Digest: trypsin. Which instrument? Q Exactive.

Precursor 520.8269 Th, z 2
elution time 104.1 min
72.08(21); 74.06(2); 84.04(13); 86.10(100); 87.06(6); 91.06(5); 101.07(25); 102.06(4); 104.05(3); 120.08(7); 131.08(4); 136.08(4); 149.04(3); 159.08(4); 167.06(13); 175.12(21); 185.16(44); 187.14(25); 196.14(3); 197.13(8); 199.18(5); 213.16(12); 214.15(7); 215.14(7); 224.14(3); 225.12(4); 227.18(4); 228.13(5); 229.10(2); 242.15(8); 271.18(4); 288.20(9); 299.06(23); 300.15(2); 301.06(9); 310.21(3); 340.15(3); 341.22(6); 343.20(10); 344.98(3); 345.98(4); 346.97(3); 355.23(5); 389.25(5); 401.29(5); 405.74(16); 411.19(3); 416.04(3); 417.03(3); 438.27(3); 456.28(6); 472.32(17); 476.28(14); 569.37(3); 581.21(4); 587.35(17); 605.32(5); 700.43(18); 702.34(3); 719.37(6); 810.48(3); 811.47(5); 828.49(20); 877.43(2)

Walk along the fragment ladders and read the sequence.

The precursor sits at m/z 520.8269 with charge 2+, so the neutral mass is 1039.639 Da.

y-ion ladder, read starting at the C-terminus, from H2O plus a proton (19.018):
y1 175.12: +156.10 = R
y2 288.20: +113.08 = L/I
y3 401.29: +113.09 = L/I
y4 472.32: +71.03 = A
y5 587.35: +115.03 = D
y6 700.43: +113.08 = L/I
y7 828.49: +128.06 = Q
From the final y ion to the full peptide (MH+): 212.16 = a gap consistent with L/I + V

The b series goes from the N-terminus, and its starting value is a proton (1.007):
b2 213.16: +212.15 = a gap consistent with L/I + V
b3 341.22: +128.06 = Q

From these steps alone: [212.15 Da]QLDALLR. L stands for leucine or isoleucine, which have the same mass.

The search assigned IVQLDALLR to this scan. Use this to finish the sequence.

IV weighs 212.152, for the gap of 212.15.
Calculated mass 1039.639 Da; observed 1039.639 Da.

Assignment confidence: 99%
Fragment ions: 72.08 [imm V], 84.04 [imm Q-NH3], 86.10 [imm L/I], 101.07 [imm Q], 175.12 [y1], 185.16 [a2], 199.18 [int(LL-CO)], 213.16 [b2], 214.15 [int(QL-CO)], 227.18 [int(LL)], 228.13 [int(VQ)], 242.15 [int(QL)], 271.18 [y2-NH3], 288.20 [y2], 300.15 [int(LDA)], 341.22 [b3], 401.29 [y3], 405.74 [y7-H2O++], 472.32 [y4], 587.35 [y5], 700.43 [y6], 810.48 [y7-H2O], 811.47 [y7-NH3], 828.49 [y7]